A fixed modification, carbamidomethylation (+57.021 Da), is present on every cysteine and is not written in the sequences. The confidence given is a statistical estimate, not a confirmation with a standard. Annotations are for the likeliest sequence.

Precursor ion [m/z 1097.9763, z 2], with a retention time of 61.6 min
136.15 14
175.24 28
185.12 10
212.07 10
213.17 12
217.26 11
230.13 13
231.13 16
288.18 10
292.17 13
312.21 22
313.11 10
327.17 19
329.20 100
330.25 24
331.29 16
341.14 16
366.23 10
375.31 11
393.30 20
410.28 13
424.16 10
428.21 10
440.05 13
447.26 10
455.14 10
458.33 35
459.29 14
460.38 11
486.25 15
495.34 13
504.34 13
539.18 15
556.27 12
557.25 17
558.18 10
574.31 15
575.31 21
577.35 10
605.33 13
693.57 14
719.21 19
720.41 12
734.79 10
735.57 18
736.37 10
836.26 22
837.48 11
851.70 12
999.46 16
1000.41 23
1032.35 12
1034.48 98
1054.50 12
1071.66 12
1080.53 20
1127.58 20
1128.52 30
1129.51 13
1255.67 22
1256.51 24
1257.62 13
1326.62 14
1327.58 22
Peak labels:
175.24	y1
329.20	y3
458.33	y4
736.37	y6
1000.41	y8
1128.52	y10
1256.51	y12
1327.58	y13
574.31	b6
312.21	y3-NH3
1054.50	y9-NH3
327.17	b3-H2O
428.21	b4-H2O
486.25	b5-NH3
557.25	b6-NH3
556.27	b6-H2O or y5-NH3
719.21	b7-H2O or y6-NH3
136.15	imm(Y)
459.29	y4 13C
1129.51	y10 13C
1257.62	y12 13C
Interpretation: DTQTGAYMAGAGAYTYN[Deamidated]EPGR (highly likely)
PTMs: deamidation on N17
Molecular formula: C93H135N25O35S
Calculated mass: 2193.9273 Da
Error: +4.9 ppm
Cleavages seen: 9 of 20

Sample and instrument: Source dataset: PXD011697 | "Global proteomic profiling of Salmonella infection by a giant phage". Biological source: Salmonella phage SPN3US. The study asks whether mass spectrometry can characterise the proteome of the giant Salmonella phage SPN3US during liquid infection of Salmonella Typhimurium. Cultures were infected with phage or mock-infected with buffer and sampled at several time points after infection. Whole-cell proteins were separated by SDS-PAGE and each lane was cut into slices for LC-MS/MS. Recorded for this sample: material: cells; medium: M9CA medium with glucose. Proteins were cut into peptides with trypsin. Mass spectrometer used: Orbitrap Fusion Lumos. Expect fragment mass errors of up to 0.5 m/z.